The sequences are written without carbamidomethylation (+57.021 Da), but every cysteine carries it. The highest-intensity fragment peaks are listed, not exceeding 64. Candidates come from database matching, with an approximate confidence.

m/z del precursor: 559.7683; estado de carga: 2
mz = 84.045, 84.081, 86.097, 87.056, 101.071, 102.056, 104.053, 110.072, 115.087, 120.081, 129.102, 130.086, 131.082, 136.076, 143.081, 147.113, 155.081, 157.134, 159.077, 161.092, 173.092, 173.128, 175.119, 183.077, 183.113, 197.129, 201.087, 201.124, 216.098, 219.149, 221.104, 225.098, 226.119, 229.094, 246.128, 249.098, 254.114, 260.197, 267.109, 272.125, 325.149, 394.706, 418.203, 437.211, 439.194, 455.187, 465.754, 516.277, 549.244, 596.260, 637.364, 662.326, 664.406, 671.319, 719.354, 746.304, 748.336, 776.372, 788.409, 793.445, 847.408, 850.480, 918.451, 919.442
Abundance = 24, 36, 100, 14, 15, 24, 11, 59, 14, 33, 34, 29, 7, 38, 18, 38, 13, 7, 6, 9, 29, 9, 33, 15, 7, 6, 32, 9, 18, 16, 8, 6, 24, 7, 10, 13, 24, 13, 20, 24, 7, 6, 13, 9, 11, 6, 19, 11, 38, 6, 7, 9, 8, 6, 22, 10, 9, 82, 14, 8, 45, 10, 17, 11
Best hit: EAAAGGIMNER
Probability correct: 99%
Mods: none | Elemental formula: C44H75N15O17S | Calculated mass: 1117.5186 Da | Intensity explained: 49% | Backbone bonds with an ion: 8 of 10 | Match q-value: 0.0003 | Neutral mass: 1117.522 Da
Assigned peaks: 86.097 [immonium L/I] | 776.372 [y7] | 847.408 [y8] | 549.244 [y4] | 175.119 [y1] | 201.087 [b2] | 173.092 [a2] | 84.045 [immonium E-H2O] | 272.125 [b3] | 254.114 [b3-H2O] | 102.056 [a1] | 719.354 [y6] | 143.081 [int AA] | 918.451 [y9] | 183.077 [b2-H2O] | 115.087 [int AA-CO] | 87.056 [immonium N] | 418.203 [y3] | 104.053 [immonium M] | 439.194 [b6-H2O] | 662.326 [y5] | 325.149 [b4-H2O]

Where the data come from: Proteolysis was carried out with trypsin. Fragmentation: HCD.